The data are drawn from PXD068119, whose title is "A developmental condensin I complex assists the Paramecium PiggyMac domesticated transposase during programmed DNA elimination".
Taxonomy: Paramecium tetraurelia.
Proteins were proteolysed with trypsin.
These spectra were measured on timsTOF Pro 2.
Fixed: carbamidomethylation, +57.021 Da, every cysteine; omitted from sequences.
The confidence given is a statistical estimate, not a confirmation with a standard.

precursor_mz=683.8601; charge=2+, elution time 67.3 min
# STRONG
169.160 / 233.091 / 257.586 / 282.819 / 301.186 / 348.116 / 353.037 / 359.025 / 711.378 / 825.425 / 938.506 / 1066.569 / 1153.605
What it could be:
1) VNSQINFLEFR, very high
Modified residues: none; Calculated mass: 1365.7041 Da; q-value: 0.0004; Residues whose order the peaks leave open: V1-N2, F7-R11
Annotation:
y5	711.38
y6	825.43
y7	938.51
y8	1066.57
y9	1153.61